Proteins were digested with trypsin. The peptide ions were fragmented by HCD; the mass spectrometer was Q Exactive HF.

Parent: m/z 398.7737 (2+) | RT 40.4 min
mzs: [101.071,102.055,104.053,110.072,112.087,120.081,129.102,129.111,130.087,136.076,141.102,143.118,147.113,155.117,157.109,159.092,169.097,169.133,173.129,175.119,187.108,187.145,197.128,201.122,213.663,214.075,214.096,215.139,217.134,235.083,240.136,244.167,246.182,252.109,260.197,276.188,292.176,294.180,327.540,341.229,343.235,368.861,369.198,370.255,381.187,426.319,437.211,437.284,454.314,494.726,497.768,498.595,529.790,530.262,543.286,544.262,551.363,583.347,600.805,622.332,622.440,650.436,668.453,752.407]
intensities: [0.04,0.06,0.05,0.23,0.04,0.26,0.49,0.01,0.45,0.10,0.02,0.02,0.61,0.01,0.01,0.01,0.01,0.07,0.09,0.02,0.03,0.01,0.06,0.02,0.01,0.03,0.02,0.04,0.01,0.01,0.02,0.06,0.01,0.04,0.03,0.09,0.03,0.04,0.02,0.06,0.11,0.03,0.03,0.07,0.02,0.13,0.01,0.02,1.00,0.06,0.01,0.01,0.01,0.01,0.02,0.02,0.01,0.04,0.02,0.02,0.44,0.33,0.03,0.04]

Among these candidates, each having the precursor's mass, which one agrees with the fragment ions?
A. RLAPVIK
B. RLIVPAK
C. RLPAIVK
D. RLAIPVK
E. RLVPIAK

(D)
Ion matches (b and y): 4 for A, 2 for B, 5 for C, 8 for D and 2 for E.

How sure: 85%
Ion assignments: [(112.087, "immonium R-NH3"), (129.102, "y1-H2O"), (130.087, "y1-NH3"), (147.113, "y1"), (169.133, "int. PV-CO"), (197.128, "int. PV"), (246.182, "y2"), (276.188, "b5++"), (341.229, "b3"), (343.235, "y3"), (426.319, "a4"), (437.284, "b4-NH3"), (454.314, "b4"), (551.363, "b5"), (622.440, "a6"), (650.436, "b6")]